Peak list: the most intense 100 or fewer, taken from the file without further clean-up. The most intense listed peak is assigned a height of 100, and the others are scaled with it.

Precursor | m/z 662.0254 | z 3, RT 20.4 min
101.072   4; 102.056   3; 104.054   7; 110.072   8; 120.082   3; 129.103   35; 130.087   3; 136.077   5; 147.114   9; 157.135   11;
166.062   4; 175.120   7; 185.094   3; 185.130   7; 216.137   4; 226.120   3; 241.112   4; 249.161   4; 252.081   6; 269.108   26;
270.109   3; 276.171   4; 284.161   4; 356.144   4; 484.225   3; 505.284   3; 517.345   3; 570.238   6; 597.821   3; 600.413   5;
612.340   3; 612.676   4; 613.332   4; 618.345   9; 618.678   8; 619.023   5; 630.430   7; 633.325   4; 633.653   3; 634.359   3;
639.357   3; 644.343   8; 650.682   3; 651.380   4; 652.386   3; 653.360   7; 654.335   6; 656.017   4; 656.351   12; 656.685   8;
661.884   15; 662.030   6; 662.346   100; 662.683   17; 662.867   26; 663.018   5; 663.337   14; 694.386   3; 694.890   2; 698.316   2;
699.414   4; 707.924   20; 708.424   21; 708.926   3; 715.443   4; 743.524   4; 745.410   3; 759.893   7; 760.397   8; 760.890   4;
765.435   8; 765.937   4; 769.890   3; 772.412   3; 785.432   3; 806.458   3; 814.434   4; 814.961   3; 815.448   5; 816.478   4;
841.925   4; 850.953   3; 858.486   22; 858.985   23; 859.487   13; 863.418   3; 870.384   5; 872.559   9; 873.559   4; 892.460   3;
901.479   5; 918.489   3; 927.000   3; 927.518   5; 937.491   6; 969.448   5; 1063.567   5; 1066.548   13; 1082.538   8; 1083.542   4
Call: MHSVDPTESKEILTRLK
Estimated confidence: 99%
Calculated mass: 1983.0459 Da | Precursor mass error: +4.3 ppm | Matched intensity: 41% | Protein match: Metal-sensitive transcriptional repressor (DEACI_2022, A0A8S0XCA2) | Residues: 1-17 | Species: Acididesulfobacillus acetoxydans | Residues the ladder does not order: P6-K10, T14-L16
Fragment assignments:
* 129.103 = y1-H2O
* 269.108 = b2
* 858.985 = y15 2+ isotope
* 858.486 = y15 2+
* 708.424 = y12 2+ isotope
* 707.924 = y12 2+
* 859.487 = y15 2+ 2nd isotope
* 656.351 = prec-NH3 3+
* 618.345 = y16 3+
* 872.559 = y7
* 147.114 = y1
* 110.072 = immonium H
* 618.678 = y16 3+ isotope
* 765.435 = y13 2+
* 656.685 = prec-NH3 3+ isotope
* 630.430 = y5
* 104.054 = immonium M
* 662.030 = prec 3+
* 570.238 = b5
* 743.524 = y6
* 765.937 = y13 2+ isotope
* 699.414 = y12-NH3 2+
* 241.112 = a2
* 656.017 = prec-H2O 3+
* 873.559 = y7 isotope
* 356.144 = b3
* 517.345 = y4
* 927.000 = y16 2+
* 814.961 = y14 2+
* 708.926 = y12 2+ 2nd isotope
* 130.087 = y1-NH3
* 806.458 = y14-NH3 2+
* 918.489 = y16-NH3 2+
* 270.109 = b2 isotope
* 102.056 = immonium E

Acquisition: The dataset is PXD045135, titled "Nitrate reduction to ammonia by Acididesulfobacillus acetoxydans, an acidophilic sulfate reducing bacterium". Origin (species): Acididesulfobacillus acetoxydans. The sample: strain: DSM 29876; material: cells; medium: anoxic basal medium with glycerol and yeast extract; time: mid-exponential phase; treatment: sulfate as electron acceptor (20 mM sulfate). The proteins underwent trypsin digestion. The peptide ions were fragmented by HCD; the mass spectrometer was Orbitrap Exploris 480.